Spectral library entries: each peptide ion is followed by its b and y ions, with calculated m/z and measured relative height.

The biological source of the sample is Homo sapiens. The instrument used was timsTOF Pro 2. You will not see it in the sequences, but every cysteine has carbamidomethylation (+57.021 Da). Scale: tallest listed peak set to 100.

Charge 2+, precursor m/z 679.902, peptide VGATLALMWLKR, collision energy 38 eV
> 228.13 62 b3;
> 303.21 80 y2;
> 329.18 70 b4;
> 416.30 76 y3;
> 442.27 82 b5;
> 513.30 53 b6;
> 602.38 100 y4;
> 626.39 47 b7;
> 733.42 80 y5;
> 846.50 62 y6;
> 917.54 88 y7;
> 1030.62 35 y8;
> 1131.67 54 y9;
> 1184.69 52 b11;
> 1202.71 13 y10

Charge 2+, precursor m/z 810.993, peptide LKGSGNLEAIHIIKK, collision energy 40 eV
> 242.19 69 b2;
> 275.21 74 y2;
> 299.21 44 b3;
> 386.24 32 b4;
> 388.29 86 y3;
> 443.26 42 b5;
> 501.38 90 y4;
> 557.30 69 b6;
> 638.43 27 y5;
> 670.39 100 b7;
> 751.52 54 y6;
> 799.43 15 b8;
> 822.56 74 y7;
> 870.47 54 b9;
> 951.60 27 y8;
> 983.55 67 b10;
> 1064.68 59 y9;
> 1120.61 19 b11;
> 1178.73 41 y10;
> 1233.69 15 b12;
> 1235.75 49 y11;
> 1322.78 31 y12;
> 1346.78 42 b13;
> 1379.80 28 y13;
> 1474.87 32 b14

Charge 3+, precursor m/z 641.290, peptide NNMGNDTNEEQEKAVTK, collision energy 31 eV
> 229.09 48 b2;
> 360.13 13 b3;
> 418.27 49 y4;
> 546.36 46 y5;
> 638.82 52 y11^2+;
> 675.40 100 y6;
> 696.34 31 y12^2+;
> 753.36 76 y13^2+;
> 781.87 74 y14^2+;
> 803.46 70 y7;
> 847.39 33 y15^2+;
> 932.50 28 y8;
> 1061.55 25 y9

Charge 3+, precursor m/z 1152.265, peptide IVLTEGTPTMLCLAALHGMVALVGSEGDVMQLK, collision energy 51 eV
> 213.16 97 b2;
> 260.20 10 y2;
> 326.24 76 b3;
> 388.26 43 y3;
> 460.23 34 y8^2+;
> 519.30 55 y4;
> 556.33 100 b5;
> 613.36 74 b6;
> 618.36 69 y5;
> 714.40 55 b7;
> 790.41 17 y7;
> 978.01 18 y19^2+;
> 1005.51 31 b19^2+;
> 1006.49 20 y9;
> 1013.53 37 y20^2+;
> 1043.54 25 b10;
> 1055.05 23 b20^2+;
> 1063.51 18 y10;
> 1090.57 48 b21^2+;
> 1156.63 12 b11;
> 1162.58 9 y11;
> 1275.66 29 y12;
> 1322.67 18 y25^2+;
> 1346.70 34 y13;
> 1371.20 51 y26^2+;
> 1421.72 33 y27^2+;
> 1445.77 24 y14;
> 1450.23 8 y28^2+;
> 1514.75 8 y29^2+;
> 1565.28 20 y30^2+;
> 1621.82 22 y31^2+;
> 1633.83 9 y16

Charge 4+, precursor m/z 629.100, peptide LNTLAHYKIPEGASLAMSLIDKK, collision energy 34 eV
> 228.13 36 b2;
> 329.18 24 b3;
> 352.22 100 y6^2+;
> 390.23 27 y3;
> 503.32 21 y4;
> 513.30 30 b5;
> 527.81 64 b9^2+;
> 553.32 45 y10^2+;
> 576.33 19 b10^2+;
> 616.40 59 y5;
> 617.35 20 y12^2+;
> 650.36 61 b6;
> 669.36 48 b12^2+;
> 703.43 91 y6;
> 730.39 19 y14^2+;
> 813.43 10 b7;
> 834.48 11 y7;
> 905.51 22 y8;
> 941.52 10 b8;
> 949.50 21 b18^2+;
> 1018.60 10 y9;
> 1036.56 21 y19^2+;
> 1054.60 67 b9;
> 1105.63 23 y10;
> 1151.66 10 b10;
> 1233.69 58 y12;
> 1280.70 10 b11;
> 1362.73 48 y13

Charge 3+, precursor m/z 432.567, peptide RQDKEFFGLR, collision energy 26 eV
> 285.17 17 b2;
> 329.17 20 b5^2+;
> 345.22 53 y3;
> 400.19 18 b3;
> 402.70 100 b6^2+;
> 492.29 95 y4;
> 528.29 60 b4;
> 639.36 52 y5;
> 657.33 9 b5;
> 768.40 36 y6

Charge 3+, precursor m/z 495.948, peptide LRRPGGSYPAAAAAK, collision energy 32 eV
> 270.19 17 b2;
> 362.71 32 b7^2+;
> 444.25 56 b8^2+;
> 492.77 40 b9^2+;
> 528.29 54 b10^2+;
> 563.81 100 b11^2+;
> 599.33 7 b12^2+;
> 637.39 6 b6

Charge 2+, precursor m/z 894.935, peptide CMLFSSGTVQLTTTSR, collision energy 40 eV
> 292.08 17 b2;
> 363.20 30 y3;
> 405.16 93 b3;
> 464.25 27 y4;
> 552.23 43 b4;
> 565.29 100 y5;
> 639.26 21 b5;
> 678.38 26 y6;
> 726.29 35 b6;
> 783.32 14 b7;
> 806.44 33 y7;
> 884.36 29 b8;
> 905.51 29 y8;
> 1006.55 8 y9;
> 1063.57 16 y10;
> 1111.49 9 b10;
> 1150.61 24 y11;
> 1237.64 17 y12;
> 1384.71 32 y13;
> 1497.79 25 y14

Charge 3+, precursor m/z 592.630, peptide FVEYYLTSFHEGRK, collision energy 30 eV
> 360.24 45 y3;
> 481.25 36 y8^2+;
> 537.79 44 y9^2+;
> 619.32 58 y10^2+;
> 626.34 100 y5;
> 765.37 79 y12^2+;
> 773.41 89 y6;
> 814.91 35 y13^2+;
> 860.44 35 y7;
> 961.48 59 y8;
> 1074.57 15 y9;
> 1237.63 39 y10

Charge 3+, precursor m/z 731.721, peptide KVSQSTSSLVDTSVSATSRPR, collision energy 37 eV
> 272.17 35 y2;
> 315.20 6 b3;
> 344.20 14 y6^2+;
> 403.21 13 b8^2+;
> 443.26 15 b4;
> 480.76 59 y9^2+;
> 509.28 8 b10^2+;
> 515.30 26 y4;
> 530.29 16 b5;
> 531.29 100 y10^2+;
> 588.80 19 y11^2+;
> 616.35 6 y5;
> 631.34 6 b6;
> 638.34 42 y12^2+;
> 694.88 30 y13^2+;
> 718.37 6 b7;
> 738.39 45 y14^2+;
> 774.42 24 y7;
> 781.91 32 y15^2+;
> 789.40 7 b16^2+;
> 805.41 30 b8;
> 832.43 22 y16^2+;
> 875.95 47 y17^2+;
> 939.98 52 y18^2+;
> 960.52 18 y9;
> 983.50 59 y19^2+;
> 1033.03 57 y20^2+;
> 1061.57 19 y10;
> 1132.58 13 b11;
> 1233.63 23 b12;
> 1388.75 8 y13

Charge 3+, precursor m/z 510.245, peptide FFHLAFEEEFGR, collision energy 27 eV
> 232.14 9 y2;
> 379.21 100 y3;
> 432.20 53 b3;
> 508.25 69 y4;
> 545.29 24 b4;
> 616.32 35 b5;
> 617.80 17 y10^2+;
> 637.29 52 y5;
> 763.39 30 b6;
> 766.34 31 y6;
> 892.44 18 b7;
> 913.41 9 y7;
> 1021.48 25 b8